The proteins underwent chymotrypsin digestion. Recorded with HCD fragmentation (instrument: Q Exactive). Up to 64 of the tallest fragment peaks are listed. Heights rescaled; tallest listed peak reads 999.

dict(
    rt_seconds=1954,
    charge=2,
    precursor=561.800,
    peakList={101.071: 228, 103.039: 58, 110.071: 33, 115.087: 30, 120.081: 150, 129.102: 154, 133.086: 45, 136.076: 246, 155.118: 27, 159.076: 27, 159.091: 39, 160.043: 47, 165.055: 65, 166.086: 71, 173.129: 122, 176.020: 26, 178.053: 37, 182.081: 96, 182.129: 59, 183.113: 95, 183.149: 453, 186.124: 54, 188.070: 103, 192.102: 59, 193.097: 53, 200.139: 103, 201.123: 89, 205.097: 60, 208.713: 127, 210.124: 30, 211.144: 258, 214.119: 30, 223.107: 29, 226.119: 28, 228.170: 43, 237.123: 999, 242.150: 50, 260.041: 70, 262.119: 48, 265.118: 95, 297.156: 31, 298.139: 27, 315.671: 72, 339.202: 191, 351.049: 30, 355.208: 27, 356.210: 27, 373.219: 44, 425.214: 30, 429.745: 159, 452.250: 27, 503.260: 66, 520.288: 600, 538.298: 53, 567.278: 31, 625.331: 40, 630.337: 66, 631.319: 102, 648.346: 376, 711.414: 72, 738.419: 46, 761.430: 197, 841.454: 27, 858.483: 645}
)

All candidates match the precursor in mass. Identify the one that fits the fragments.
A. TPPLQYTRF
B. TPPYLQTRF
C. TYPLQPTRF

Chosen: C (TYPLQPTRF).

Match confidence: 99%
Fragment assignments: 166.09 y(1); 520.29 y(4); 648.35 y(5); 761.43 y(6); 858.48 y(7); 429.75 y(7)²⁺; 265.12 b(2); 503.26 y(4)-NH3; 630.34 y(5)-H2O; 631.32 y(5)-NH3; 315.67 y(5)-H2O²⁺; 841.45 y(7)-NH3; 237.12 a(2); 183.15 int. PL-CO; 211.14 int. PL; 226.12 int. QP; 242.15 int. LQ; 339.20 int. PLQ; 355.21 int. PTR; 101.07 Imm-Q; 120.08 Imm-F; 136.08 Imm-Y